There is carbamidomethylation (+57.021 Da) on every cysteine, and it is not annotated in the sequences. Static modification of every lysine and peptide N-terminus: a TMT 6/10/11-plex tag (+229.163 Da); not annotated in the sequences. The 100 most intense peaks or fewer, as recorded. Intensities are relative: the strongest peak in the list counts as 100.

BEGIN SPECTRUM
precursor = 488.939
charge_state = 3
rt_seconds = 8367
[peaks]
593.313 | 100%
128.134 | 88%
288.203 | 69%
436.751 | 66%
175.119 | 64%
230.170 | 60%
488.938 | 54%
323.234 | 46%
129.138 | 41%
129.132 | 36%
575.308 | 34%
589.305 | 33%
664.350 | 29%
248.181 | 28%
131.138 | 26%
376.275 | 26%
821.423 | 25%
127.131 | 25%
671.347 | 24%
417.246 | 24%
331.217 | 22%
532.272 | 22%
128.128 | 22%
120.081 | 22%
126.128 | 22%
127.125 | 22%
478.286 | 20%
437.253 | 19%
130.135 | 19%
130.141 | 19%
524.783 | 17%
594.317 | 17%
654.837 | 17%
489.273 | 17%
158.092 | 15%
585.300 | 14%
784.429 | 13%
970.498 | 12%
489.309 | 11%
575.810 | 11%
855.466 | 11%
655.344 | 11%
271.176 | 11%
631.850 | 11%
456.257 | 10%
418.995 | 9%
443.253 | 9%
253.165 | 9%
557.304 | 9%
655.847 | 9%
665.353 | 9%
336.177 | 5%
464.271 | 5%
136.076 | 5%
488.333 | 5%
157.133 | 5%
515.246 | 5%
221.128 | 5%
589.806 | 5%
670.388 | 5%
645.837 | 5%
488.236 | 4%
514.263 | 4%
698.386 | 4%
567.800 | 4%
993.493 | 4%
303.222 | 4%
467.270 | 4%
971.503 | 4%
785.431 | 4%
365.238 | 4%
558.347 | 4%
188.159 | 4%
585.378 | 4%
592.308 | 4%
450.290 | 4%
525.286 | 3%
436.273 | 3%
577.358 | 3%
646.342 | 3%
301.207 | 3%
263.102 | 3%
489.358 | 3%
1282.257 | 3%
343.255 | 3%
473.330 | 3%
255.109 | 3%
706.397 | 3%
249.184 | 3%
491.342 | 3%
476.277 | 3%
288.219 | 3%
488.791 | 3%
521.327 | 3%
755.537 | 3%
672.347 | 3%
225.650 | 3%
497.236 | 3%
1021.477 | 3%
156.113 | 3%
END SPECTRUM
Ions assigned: {"120.081": "imm F", "126.128": "reporter", "127.125": "reporter", "127.131": "reporter", "128.128": "reporter", "128.134": "reporter", "129.132": "reporter", "129.138": "reporter", "130.135": "reporter", "130.141": "reporter", "131.138": "reporter", "158.092": "y1-17", "175.119": "y1", "230.170": "tag ion", "263.102": "internal FD", "271.176": "y2-17", "288.203": "y2", "303.222": "a1", "331.217": "b1", "336.177": "y5-17(2+)", "417.246": "y3", "436.751": "y7(2+)", "437.253": "y7(2+) M+1", "450.290": "a2", "456.257": "internal DALR", "467.270": "b6(2+)", "478.286": "b2", "488.938": "p(3+)", "489.273": "p(3+) M+1", "514.263": "y4-18", "515.246": "y4-17", "524.783": "b7(2+)", "525.286": "b7(2+) M+1", "532.272": "y4", "567.800": "y9(2+)", "575.308": "b3-18", "589.305": "b8(2+)", "589.806": "b8(2+) M+1", "593.313": "b3", "594.317": "b3 M+1", "664.350": "b4", "665.353": "b4 M+1", "671.347": "y5-17", "672.347": "y5-17 M+1", "784.429": "y6-17", "785.431": "y6-17 M+1", "855.466": "y7-17", "970.498": "y8-17", "971.503": "y8-17 M+1"}
Top candidate: TFDALRDELR, confident
Matched intensity: 76%; Bond coverage: 8 of 9; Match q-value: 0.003; Protein's organism: Homo sapiens; Precursor neutral mass: 1463.795 Da; Specificity: one end was not made by the enzyme; Order not fixed by the main ion series: L5-R6

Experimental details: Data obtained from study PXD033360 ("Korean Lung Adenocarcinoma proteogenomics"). The specimen is from Homo sapiens. Cleaved with trypsin. Acquired on Q Exactive with HCD.